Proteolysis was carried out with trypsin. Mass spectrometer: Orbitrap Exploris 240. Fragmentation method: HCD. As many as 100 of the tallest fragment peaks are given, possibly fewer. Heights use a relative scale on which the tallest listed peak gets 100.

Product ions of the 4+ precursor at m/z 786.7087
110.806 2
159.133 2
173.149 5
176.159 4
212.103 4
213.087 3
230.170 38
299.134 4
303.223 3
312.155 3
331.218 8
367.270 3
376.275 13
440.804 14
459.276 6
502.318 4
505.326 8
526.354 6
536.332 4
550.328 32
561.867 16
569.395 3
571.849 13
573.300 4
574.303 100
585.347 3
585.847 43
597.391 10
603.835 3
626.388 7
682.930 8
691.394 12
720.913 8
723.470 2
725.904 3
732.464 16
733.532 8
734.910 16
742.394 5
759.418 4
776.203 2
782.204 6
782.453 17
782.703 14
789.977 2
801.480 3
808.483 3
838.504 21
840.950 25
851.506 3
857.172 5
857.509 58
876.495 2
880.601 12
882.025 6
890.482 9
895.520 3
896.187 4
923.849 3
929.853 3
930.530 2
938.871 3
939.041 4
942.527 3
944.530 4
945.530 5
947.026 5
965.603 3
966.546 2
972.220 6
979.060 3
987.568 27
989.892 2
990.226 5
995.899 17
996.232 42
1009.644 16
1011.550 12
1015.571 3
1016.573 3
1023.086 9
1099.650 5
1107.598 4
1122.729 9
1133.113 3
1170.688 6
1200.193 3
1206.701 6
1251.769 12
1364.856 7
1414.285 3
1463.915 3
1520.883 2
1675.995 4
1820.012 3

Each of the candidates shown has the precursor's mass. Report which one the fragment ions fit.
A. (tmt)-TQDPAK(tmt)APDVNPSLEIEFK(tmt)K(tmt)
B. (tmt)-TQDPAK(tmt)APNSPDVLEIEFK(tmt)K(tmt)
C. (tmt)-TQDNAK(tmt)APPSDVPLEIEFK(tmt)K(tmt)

(B)
Ion matches (b and y): 29 for A, 38 for B and 27 for C.

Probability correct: 99%
Peak labels: 212.103 [internal PN]; 213.087 [internal DP]; 230.170 [intact tag]; 299.134 [internal PNS]; 303.223 [a1]; 312.155 [internal PDV]; 331.218 [b1]; 367.270 [y2²⁺]; 376.275 [y1]; 440.804 [y3²⁺]; 459.276 [b2]; 505.326 [y4²⁺]; 526.354 [internal PAK(tmt)]; 550.328 [b6²⁺]; 561.867 [y5²⁺]; 574.303 [b3]; 585.847 [b7²⁺]; 597.391 [internal PAK(tmt)A]; 626.388 [y6²⁺]; 682.930 [y7²⁺]; 691.394 [b9²⁺]; 725.904 [b10-H2O²⁺]; 732.464 [y8²⁺]; 733.532 [y2]; 734.910 [b10²⁺]; 742.394 [b5]; 782.204 [precursor-H2O⁴⁺]; 782.453 [precursor-NH3⁴⁺]; 782.703 [precursor-NH3⁴⁺ iso1]; 789.977 [y9²⁺]; 801.480 [y15³⁺]; 808.483 [internal PAK(tmt)APN]; 838.504 [y10²⁺]; 840.950 [b12²⁺]; 857.509 [y17³⁺]; 880.601 [y3]; 882.025 [y11²⁺]; 890.482 [b13²⁺]; 930.530 [y12-NH3²⁺]; 939.041 [y12²⁺]; 947.026 [b14²⁺]; 979.060 [y13-NH3²⁺]; 987.568 [y13²⁺]; 1009.644 [y4]; 1011.550 [b15²⁺]; 1023.086 [y14²⁺]; 1099.650 [b6]; 1122.729 [y5]; 1170.688 [b7]; 1251.769 [y6]; 1364.856 [y7]; 1463.915 [y8]; 1675.995 [y10]